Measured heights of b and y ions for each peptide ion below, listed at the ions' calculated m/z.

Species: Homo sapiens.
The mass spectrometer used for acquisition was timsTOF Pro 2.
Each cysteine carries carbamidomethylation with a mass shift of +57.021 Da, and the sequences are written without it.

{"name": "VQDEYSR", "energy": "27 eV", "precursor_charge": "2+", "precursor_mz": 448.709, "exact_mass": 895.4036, "x": [228.134, 262.151, 343.161, 425.214, 554.257, 669.284, 797.342], "rel_int": [8, 9, 9, 41, 14, 100, 36], "label": ["b2", "y2", "b3", "y3", "y4", "y5", "y6"]}

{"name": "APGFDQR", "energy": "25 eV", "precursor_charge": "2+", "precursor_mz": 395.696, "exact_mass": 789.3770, "x": [303.178, 418.204, 488.214, 565.273, 622.294, 719.347], "rel_int": [23, 12, 8, 24, 100, 27], "label": ["y2", "y3", "b5", "y4", "y5", "y6"]}

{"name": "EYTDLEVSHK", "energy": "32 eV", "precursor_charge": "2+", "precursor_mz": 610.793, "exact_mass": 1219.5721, "x": [284.172, 293.113, 371.204, 394.161, 470.272, 509.188, 599.315, 622.272, 712.399, 751.314, 827.426, 928.473, 937.415, 1074.474, 1091.537], "rel_int": [9, 20, 17, 8, 28, 7, 56, 8, 50, 7, 55, 100, 2, 3, 9], "label": ["y2", "b2", "y3", "b3", "y4", "b4", "y5", "b5", "y6", "b6", "y7", "y8", "b8", "b9", "y9"]}